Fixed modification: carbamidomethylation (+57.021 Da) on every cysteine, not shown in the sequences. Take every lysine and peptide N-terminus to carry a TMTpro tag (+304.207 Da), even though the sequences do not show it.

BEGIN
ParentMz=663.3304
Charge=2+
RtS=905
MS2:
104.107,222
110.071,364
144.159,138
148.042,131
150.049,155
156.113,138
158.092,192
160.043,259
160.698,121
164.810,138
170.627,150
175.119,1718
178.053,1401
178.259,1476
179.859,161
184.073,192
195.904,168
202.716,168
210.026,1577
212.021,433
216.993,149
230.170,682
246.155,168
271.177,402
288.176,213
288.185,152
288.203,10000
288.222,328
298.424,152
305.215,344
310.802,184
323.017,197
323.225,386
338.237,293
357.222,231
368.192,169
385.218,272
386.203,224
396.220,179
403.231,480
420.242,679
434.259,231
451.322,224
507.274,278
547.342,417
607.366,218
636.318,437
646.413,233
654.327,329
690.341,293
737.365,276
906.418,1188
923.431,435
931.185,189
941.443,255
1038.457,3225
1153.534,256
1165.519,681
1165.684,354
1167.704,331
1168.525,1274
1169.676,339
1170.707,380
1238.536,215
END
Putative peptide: DSETGEN[Deamidated]IR
Reliability: 99%
Mods: deamidation on N7
Monoisotopic mass: 1324.6431 Da
Precursor error: +2.4 ppm
Share of listed intensity explained: 56%
Cleavages seen: 7 of 8
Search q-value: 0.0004
From protein: Stress-70 protein, mitochondrial (Hspa9, P38647)
Species: Mus musculus
Neutral mass: 1324.646 Da
Residues the ladder does not order: G5-E6
Annotated peaks: 158.092 [y(1)-NH3], 175.119 [y(1)], 271.177 [y(2)-NH3], 288.203 [y(2)], 305.215 [tag ion], 385.218 [y(3)-H2O], 386.203 [y(3)-NH3], 403.231 [y(3)], 420.242 [b(1)], 507.274 [b(2)], 636.318 [b(3)], 654.327 [precursor-H2O^2+], 690.341 [y(6)], 737.365 [b(4)], 906.418 [y(8)], 923.431 [b(6)], 1038.457 [b(7)]

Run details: Source species: Mus musculus. Sample details: material: heart. Cleaved with trypsin. The instrument was Orbitrap Fusion Lumos, and the fragmentation method was HCD.